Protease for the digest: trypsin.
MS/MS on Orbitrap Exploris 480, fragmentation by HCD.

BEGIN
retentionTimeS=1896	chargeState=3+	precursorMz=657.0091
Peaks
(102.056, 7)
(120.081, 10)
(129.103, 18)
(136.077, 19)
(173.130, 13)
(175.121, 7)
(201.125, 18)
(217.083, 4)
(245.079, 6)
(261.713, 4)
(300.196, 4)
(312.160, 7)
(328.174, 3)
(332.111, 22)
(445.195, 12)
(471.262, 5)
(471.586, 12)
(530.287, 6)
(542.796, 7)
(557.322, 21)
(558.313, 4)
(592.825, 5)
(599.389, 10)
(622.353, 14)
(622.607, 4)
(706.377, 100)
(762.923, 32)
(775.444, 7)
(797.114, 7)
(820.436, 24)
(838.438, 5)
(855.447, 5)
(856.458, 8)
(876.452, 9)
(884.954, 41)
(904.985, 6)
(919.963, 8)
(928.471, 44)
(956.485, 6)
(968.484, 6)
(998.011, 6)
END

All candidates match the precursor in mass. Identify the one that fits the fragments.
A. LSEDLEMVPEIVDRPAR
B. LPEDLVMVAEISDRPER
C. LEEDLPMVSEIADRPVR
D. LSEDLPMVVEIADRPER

Select D (LSEDLPMVVEIADRPER). How many b and y ions does each candidate match? 8 for A, 3 for B, 2 for C and 11 for D.

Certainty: 99%
Marked peaks:
- imm(E), 102.06
- a2, 173.13
- y1, 175.12
- b2, 201.13
- internal SE, 217.08
- internal ED, 245.08
- b3-H2O, 312.16
- internal PMV, 328.17
- internal SED, 332.11
- b4, 445.20
- y9^2, 542.80
- y4, 557.32
- y12^2, 706.38
- y13^2, 762.92
- y14^2, 820.44
- y7, 856.46
- y15-NH3^2, 876.45
- y15^2, 884.95
- y16-NH3^2, 919.96
- y16^2, 928.47
- y8-NH3, 968.48